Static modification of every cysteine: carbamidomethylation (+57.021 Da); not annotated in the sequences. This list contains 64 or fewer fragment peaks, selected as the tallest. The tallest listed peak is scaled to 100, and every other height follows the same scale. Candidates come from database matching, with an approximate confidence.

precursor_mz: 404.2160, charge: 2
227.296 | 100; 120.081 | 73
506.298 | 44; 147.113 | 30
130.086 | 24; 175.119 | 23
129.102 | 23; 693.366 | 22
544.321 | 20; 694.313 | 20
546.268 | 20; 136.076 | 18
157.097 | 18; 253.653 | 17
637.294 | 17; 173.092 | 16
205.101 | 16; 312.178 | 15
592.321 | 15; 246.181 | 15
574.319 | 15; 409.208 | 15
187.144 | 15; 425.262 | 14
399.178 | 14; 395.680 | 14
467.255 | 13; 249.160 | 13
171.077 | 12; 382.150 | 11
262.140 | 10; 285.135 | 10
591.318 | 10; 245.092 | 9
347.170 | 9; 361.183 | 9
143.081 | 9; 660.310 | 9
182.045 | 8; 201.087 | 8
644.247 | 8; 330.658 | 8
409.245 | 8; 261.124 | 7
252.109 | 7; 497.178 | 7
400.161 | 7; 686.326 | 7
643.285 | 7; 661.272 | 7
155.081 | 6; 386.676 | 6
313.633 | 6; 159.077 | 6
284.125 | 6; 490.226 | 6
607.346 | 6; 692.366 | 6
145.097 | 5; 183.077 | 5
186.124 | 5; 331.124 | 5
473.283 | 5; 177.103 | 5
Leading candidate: EATPYVK
Conf.: 0.99
Chemical formula: C37H58N8O12 | Monoisotopic mass: 806.4174 Da | Error: +0.0 ppm | Bonds covered: 5 of 6 | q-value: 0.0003 | Species: Homo sapiens | Measured neutral mass: 806.417 Da
Interpreted peaks: 129.102 y1-H2O; 130.086 y1-NH3; 136.076 Y immonium; 147.113 y1; 173.092 a2; 183.077 b2-H2O; 201.087 b2; 246.181 y2; 253.653 y4²⁺; 284.125 b3-H2O; 409.245 y3; 506.298 y4; 607.346 y5

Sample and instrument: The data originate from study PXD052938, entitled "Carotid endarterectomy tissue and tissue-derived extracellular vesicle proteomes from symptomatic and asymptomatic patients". Organism: Homo sapiens. Proteolytic enzyme: trypsin. Spectra from Orbitrap Exploris 480, fragmentation method HCD.